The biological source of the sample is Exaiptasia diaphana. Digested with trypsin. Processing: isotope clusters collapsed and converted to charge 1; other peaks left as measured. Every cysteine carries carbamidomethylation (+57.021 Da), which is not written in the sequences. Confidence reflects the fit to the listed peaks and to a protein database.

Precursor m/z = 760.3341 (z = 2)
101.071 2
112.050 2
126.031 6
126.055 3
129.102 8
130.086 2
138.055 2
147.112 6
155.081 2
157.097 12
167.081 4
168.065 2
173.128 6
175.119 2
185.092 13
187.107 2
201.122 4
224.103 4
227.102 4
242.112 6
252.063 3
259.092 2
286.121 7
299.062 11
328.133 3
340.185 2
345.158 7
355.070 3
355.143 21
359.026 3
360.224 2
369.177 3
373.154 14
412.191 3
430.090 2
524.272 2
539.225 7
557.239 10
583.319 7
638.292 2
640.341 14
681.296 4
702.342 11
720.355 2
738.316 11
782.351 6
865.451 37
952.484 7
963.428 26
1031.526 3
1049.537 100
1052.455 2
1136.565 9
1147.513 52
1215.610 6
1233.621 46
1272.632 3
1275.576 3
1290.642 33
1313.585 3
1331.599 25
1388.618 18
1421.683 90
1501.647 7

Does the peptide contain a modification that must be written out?
Yes, this peptide carries phosphorylation on S12.

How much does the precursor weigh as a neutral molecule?
1518.654 Da [(m/z − 1.00728) × 2].

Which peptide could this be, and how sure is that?
MGPSPSPQGPGS[+79.9663]NVK
Estimated confidence: 0.99

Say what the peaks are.
101.071 [Imm-Q] | 129.102 [y1-H2O] | 130.086 [y1-NH3] | 147.112 [y1] | 155.081 [int. GP] | 157.097 [int. PS-CO] | 167.081 [int. PS-H2O] | 185.092 [int. PS] | 224.103 [int. GPS-H2O] | 242.112 [int. GPS] | 286.121 [b3] | 345.158 [a4] | 355.143 [b4-H2O] | 360.224 [y3] | 369.177 [int. PSPS] | 373.154 [b4] | 539.225 [b6-H2O] | 557.239 [b6] | 583.319 [y6-H3PO4] | 640.341 [y7-H3PO4] | 681.296 [y6] | 738.316 [y7] | 782.351 [b8] | 865.451 [y9-H3PO4] | 952.484 [y10-H3PO4] | 963.428 [y9] | 1049.537 [y11-H3PO4] | 1136.565 [y12-H3PO4] | 1147.513 [y11] | 1233.621 [y13-H3PO4] | 1275.576 [b14-H3PO4] | 1290.642 [y14-H3PO4] | 1313.585 [y13-H2O] | 1331.599 [y13] | 1388.618 [y14]